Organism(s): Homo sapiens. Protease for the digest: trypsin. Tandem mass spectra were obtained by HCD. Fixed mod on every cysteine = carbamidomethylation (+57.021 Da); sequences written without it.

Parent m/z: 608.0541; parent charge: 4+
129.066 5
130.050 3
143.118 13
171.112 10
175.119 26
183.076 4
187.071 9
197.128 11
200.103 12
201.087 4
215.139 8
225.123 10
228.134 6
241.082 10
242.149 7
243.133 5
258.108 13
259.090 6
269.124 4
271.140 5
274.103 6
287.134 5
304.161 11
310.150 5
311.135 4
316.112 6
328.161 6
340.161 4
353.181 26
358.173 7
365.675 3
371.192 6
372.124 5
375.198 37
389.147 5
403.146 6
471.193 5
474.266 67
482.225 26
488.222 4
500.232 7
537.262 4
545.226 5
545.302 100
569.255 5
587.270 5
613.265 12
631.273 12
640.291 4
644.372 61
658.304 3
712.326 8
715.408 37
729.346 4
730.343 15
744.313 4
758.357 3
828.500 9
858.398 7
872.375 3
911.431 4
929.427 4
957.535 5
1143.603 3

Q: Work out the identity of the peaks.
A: [(175.119, "y(1)"), (304.161, "y(2)"), (375.198, "y(3)"), (474.266, "y(4)"), (545.302, "y(5)"), (644.372, "y(6)"), (715.408, "y(7)"), (828.500, "y(8)"), (957.535, "y(9)"), (1143.603, "y(11)"), (243.133, "b(2)"), (371.192, "b(3)"), (500.232, "b(4)"), (631.273, "b(5)"), (730.343, "b(6)"), (858.398, "b(7)"), (287.134, "y(2)-NH3"), (358.173, "y(3)-NH3"), (225.123, "b(2)-H2O"), (353.181, "b(3)-H2O"), (482.225, "b(4)-H2O"), (613.265, "b(5)-H2O"), (712.326, "b(6)-H2O"), (911.431, "b(8)-H2O"), (215.139, "a(2)"), (143.118, "int AV-CO"), (171.112, "int AV"), (183.076, "int AE-H2O"), (187.071, "int GE"), (200.103, "int QA"), (201.087, "int AE"), (228.134, "int VQ"), (241.082, "int EE-H2O"), (242.149, "int LQ"), (258.108, "int QE"), (259.090, "int EE"), (271.140, "int AQA"), (274.103, "int SGE"), (316.112, "int GEE"), (328.161, "int QAQ"), (389.147, "int QEM"), (403.146, "int SGEE")]

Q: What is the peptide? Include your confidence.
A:
#1 ELQEMVQAQAASGEELAVAVAER, 0.99

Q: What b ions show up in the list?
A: b2, b3, b4, b5, b6 and b7.

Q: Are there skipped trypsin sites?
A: It has none.

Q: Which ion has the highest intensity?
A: The signal at m/z 545.302 is annotated y(5): the last 5 residues (AVAER), charge 1+.